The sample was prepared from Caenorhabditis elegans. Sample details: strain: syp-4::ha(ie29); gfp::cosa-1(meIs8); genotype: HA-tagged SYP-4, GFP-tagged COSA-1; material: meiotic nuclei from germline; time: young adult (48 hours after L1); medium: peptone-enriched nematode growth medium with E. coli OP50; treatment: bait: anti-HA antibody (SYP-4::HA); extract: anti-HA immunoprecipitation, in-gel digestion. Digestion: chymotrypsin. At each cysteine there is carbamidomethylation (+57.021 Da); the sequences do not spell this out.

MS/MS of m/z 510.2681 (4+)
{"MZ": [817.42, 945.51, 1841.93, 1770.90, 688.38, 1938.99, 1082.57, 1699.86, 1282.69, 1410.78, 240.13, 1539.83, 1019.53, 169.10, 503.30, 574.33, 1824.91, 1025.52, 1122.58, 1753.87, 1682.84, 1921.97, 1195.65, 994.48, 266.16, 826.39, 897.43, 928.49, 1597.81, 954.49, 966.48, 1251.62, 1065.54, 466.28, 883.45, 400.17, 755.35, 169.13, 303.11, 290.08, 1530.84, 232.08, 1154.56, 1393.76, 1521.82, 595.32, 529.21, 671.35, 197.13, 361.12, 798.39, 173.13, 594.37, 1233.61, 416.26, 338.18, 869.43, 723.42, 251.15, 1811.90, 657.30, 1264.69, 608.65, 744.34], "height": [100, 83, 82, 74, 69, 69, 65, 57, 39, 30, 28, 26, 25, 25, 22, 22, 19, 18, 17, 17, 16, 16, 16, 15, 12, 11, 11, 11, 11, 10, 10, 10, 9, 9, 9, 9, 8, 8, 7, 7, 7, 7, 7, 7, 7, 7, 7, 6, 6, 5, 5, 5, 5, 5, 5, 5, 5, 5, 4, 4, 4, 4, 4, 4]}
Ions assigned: y_3 = 416.26; y_4 = 503.30; y_5 = 574.33; y_6 = 688.38; y_7 = 817.42; y_8 = 945.51; y_9 = 1082.57; y_10 = 1195.65; y_11 = 1282.69; y_12 = 1410.78; y_13 = 1539.83; y_14 = 1699.86; y_15 = 1770.90; y_16 = 1841.93; y_17 = 1938.99; b_2 = 197.13; y_6-NH3 = 671.35; y_8-NH3 = 928.49; y_9-NH3 = 1065.54; y_11-H2O = 1264.69; y_12-NH3 = 1393.76; y_13-H2O = 1521.82; y_14-NH3 = 1682.84; y_15-NH3 = 1753.87; y_16-NH3 = 1824.91; y_17-NH3 = 1921.97; a_2 = 169.13; precursor^2 = 1019.53; internal PA = 169.10; internal AC = 232.08; internal PAA = 240.13; internal IH = 251.15; internal HK = 266.16; internal CE = 290.08; internal AAC = 303.11; internal SIH = 338.18; internal ACE = 361.12; internal PAAC = 400.17; internal KSIH = 466.28; internal PAACE = 529.21; internal PAACEK = 657.30
Match: VPAACEKSIHKENASRIQ - near certain
Mods: only the fixed ones | Calculated monoisotopic mass: 2037.0426 Da | Mass error: +0.4 ppm | Share of listed intensity explained: 84% | Backbone bonds with an ion: 15 of 17 | Taxon: Caenorhabditis elegans | Measured neutral mass: 2037.043 Da | Cleavage: one end was not made by the enzyme | Residues the ladder does not order: R16-Q18